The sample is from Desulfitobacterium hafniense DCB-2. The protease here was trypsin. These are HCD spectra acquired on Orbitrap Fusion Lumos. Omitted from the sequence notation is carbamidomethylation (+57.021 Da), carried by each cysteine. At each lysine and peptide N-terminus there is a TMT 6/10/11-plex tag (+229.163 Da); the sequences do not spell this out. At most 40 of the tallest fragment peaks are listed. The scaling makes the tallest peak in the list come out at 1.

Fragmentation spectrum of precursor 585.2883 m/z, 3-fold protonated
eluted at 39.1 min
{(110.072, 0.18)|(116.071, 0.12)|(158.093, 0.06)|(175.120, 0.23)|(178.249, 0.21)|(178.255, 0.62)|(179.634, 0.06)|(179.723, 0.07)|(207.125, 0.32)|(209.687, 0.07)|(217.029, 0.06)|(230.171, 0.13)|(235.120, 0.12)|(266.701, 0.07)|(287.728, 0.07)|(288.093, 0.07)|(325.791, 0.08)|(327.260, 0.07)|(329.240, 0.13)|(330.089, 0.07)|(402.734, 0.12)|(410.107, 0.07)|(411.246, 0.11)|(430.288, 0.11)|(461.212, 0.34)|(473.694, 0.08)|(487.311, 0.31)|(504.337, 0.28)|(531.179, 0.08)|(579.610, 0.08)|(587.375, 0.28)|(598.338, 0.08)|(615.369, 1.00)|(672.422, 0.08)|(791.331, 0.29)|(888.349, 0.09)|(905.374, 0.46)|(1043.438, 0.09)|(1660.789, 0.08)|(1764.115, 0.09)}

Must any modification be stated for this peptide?
No, there is none to report.

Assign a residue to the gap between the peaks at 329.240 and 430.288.
The observed gap, 101.048, agrees with the residue mass of threonine (T), 101.048.

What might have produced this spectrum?
  VTGQPHNGASDGNDR - 99%

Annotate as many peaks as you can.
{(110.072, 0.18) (immonium H)|(116.071, 0.12) (n/a)|(158.093, 0.06) (y1-17)|(175.120, 0.23) (y1)|(178.249, 0.21) (n/a)|(178.255, 0.62) (n/a)|(179.634, 0.06) (n/a)|(179.723, 0.07) (n/a)|(207.125, 0.32) (PH-28 internal)|(209.687, 0.07) (n/a)|(217.029, 0.06) (n/a)|(230.171, 0.13) (cleaved tag)|(235.120, 0.12) (PH internal)|(266.701, 0.07) (n/a)|(287.728, 0.07) (n/a)|(288.093, 0.07) (n/a)|(325.791, 0.08) (n/a)|(327.260, 0.07) (n/a)|(329.240, 0.13) (b1)|(330.089, 0.07) (n/a)|(402.734, 0.12) (n/a)|(410.107, 0.07) (n/a)|(411.246, 0.11) (n/a)|(430.288, 0.11) (b2)|(461.212, 0.34) (y4)|(473.694, 0.08) (n/a)|(487.311, 0.31) (b3)|(504.337, 0.28) (n/a)|(531.179, 0.08) (n/a)|(579.610, 0.08) (prec-17(3+))|(587.375, 0.28) (a4)|(598.338, 0.08) (b4-17)|(615.369, 1.00) (b4)|(672.422, 0.08) (n/a)|(791.331, 0.29) (y8)|(888.349, 0.09) (y9-17)|(905.374, 0.46) (y9)|(1043.438, 0.09) (n/a)|(1660.789, 0.08) (n/a)|(1764.115, 0.09) (n/a)}